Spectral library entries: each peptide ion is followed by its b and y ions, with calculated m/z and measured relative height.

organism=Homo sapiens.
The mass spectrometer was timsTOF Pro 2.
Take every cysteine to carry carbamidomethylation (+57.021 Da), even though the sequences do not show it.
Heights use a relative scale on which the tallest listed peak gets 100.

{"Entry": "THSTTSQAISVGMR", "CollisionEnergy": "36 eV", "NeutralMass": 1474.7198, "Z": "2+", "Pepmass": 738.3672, "mz": [615.273, 662.365, 733.403, 948.493, 1049.541, 1113.553, 1237.620], "intensity": [100, 63, 30, 42, 42, 57, 49], "ion": ["b6", "y6", "y7", "y9", "y10", "b11", "y12"]}

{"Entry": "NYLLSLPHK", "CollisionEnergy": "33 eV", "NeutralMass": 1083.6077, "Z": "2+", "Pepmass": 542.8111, "mz": [278.114, 284.172, 381.224, 391.198, 494.309, 504.282, 581.341, 694.425, 704.398, 807.509, 970.572], "intensity": [37, 39, 68, 63, 48, 48, 46, 100, 28, 84, 29], "ion": ["b2", "y2", "y3", "b3", "y4", "b4", "y5", "y6", "b6", "y7", "y8"]}

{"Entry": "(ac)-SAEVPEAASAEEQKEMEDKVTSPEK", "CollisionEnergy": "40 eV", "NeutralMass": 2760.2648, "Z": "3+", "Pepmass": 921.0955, "mz": [330.130, 373.208, 429.198, 655.293, 726.330, 797.368, 884.400, 903.925, 982.959, 1018.478, 1118.518, 1167.044, 1216.578, 1281.100, 1292.604], "intensity": [92, 95, 61, 50, 46, 49, 7, 68, 46, 76, 81, 100, 42, 65, 22], "ion": ["b3", "y3", "b4", "b6", "b7", "b8", "b9", "y15++", "y17++", "y18++", "y20++", "y21++", "y22++", "y23++", "y11"]}